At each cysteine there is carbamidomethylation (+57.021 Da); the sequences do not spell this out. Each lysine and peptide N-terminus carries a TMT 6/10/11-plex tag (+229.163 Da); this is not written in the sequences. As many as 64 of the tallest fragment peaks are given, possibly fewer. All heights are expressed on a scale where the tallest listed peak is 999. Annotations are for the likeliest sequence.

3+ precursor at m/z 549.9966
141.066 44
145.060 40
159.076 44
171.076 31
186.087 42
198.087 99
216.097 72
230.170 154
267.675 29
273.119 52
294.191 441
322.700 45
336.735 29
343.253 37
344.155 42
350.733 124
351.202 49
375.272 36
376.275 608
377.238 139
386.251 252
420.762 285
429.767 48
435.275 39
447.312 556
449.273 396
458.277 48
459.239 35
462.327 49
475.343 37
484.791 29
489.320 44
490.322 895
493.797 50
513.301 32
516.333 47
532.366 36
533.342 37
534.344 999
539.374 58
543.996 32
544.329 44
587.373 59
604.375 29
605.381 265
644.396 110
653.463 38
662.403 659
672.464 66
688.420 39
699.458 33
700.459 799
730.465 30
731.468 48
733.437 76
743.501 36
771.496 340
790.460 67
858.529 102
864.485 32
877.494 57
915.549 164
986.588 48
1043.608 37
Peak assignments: internal-AS-H2O = 141.066 | internal-SG = 145.060 | internal-AS = 159.076 | internal-GAG = 186.087 | internal-ASG-H2O = 198.087 | internal-ASG = 216.097 | cleaved tag = 230.170 | y3^2+ = 267.675 | internal-SGAG = 273.119 | y4-H2O^2+ = 294.191 | y5-H2O^2+ = 322.700 | y1 = 376.275 | b1 = 377.238 | y2 = 447.312 | a2 = 462.327 | b2 = 490.322 | y3-H2O = 516.333 | y3 = 534.344 | precursor-H2O^3+ = 543.996 | precursor-H2O^3+ M+1 = 544.329 | b3 = 587.373 | y4 = 605.381 | y5-H2O = 644.396 | y5 = 662.403 | a4 = 672.464 | b4 = 700.459 | y6 = 733.437 | a5 = 743.501 | b5 = 771.496 | y7 = 790.460 | b6 = 858.529 | y8 = 877.494 | b7 = 915.549 | b8 = 986.588 | b9 = 1043.608
Candidate peptides:
1. FIPLASGAGASAK (0.99)
Modifications: only the fixed ones | Calculated mass: 1646.9761 Da | Mass error: -4.9 ppm | Taxon: Chaetomium thermophilum

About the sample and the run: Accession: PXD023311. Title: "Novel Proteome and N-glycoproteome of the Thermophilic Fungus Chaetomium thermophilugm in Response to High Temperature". Sample organism: Thermochaetoides thermophila. Conditions of this sample: strain: CGMCC 3.17990; material: mycelium; medium: CCM medium; time: 3 days growth; temperature: 30, 50 and 55 °C mixed in one TMT set; fraction: 12. Digestion protease: trypsin. The mass spectrometer used was Q Exactive Plus, with HCD as the fragmentation method.